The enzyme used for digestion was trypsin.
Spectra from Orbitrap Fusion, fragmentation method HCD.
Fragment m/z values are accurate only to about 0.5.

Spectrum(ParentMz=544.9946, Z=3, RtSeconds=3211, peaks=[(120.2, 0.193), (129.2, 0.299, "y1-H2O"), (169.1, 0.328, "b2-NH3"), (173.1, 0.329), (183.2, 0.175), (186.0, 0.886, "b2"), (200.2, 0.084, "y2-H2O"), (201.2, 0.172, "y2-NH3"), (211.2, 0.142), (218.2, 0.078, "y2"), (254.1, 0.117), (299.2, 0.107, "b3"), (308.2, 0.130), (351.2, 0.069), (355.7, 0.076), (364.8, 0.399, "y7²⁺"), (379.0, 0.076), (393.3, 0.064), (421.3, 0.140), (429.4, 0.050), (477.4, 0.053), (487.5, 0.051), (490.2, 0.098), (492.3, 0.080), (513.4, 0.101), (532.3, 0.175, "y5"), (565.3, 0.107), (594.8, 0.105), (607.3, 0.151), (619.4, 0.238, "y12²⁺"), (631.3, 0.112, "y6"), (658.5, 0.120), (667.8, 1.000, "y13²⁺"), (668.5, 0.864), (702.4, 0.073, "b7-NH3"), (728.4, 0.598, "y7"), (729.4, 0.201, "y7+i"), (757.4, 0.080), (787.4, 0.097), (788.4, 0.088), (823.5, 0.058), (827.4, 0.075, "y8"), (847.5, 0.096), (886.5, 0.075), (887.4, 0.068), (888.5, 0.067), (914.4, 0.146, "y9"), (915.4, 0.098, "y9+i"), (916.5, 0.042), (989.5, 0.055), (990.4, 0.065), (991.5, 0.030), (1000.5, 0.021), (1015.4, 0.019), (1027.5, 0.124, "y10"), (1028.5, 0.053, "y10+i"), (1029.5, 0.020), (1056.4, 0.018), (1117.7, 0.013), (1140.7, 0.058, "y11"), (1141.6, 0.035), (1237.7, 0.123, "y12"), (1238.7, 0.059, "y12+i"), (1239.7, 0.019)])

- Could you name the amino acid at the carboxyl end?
  Lysine [K].

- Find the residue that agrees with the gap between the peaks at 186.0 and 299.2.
  Gap: 113.2 | Match: leucine or isoleucine (L/I) | Residue mass: 113.1

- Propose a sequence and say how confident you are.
  - ANLPPLLSVPVGEKAK (99%)

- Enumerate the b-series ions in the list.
  b2 and b3.